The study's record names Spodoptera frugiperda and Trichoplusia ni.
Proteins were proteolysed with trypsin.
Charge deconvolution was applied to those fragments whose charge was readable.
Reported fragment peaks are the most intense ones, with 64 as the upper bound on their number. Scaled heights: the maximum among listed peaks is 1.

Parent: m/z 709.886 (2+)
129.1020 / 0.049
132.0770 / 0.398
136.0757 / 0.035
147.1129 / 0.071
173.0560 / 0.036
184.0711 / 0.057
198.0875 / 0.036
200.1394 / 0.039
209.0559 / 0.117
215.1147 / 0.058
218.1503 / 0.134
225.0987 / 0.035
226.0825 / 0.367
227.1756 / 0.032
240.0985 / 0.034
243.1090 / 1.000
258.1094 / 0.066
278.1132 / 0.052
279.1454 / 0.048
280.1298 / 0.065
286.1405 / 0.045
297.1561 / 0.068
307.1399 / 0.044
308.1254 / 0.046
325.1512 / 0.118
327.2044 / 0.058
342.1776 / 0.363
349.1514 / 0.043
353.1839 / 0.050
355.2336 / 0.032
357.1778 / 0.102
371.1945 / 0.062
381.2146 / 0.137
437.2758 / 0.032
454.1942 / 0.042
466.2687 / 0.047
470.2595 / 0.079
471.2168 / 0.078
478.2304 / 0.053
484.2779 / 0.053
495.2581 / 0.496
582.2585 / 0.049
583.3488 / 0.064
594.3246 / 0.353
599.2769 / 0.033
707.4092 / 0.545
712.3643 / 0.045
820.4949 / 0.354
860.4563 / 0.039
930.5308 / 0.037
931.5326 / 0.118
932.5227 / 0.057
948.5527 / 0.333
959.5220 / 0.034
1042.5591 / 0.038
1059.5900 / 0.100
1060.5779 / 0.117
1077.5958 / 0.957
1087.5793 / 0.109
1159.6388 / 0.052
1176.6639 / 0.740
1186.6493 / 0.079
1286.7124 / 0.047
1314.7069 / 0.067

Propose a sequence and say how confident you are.
NQVEQILVNYAK (prob. 99%)

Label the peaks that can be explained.
b2	243.1090
y9	1077.5958
y10	1176.6639
y6	707.4092
y4	495.2581
b2-17	226.0825
b3	342.1776
y7	820.4949
y5	594.3246
y8	948.5527
y3	381.2146
y2	218.1503
b3-17	325.1512
y8-17	931.5326
y9-17	1060.5779
int. QVE	357.1778
y9-18	1059.5900
int. VEQI	470.2595
b4	471.2168
y1	147.1129
int. EQ	258.1094
int. EQI	371.1945
a2	215.1147
int. LVN	327.2044
y4-17	478.2304
int. EQIL	484.2779
y10-17	1159.6388
int. NY	278.1132
int. EQI-18	353.1839
b5-17	582.2585
y1-18	129.1020
y11-18	1286.7124
y8-17(2+)	466.2687
b6	712.3643
int. NYA	349.1514
b4-17	454.1942
y2-18	200.1394
b2-18	225.0987
Y immonium	136.0757
int. EQ-18	240.0985
b5	599.2769
int. QIL	355.2336
int. IL	227.1756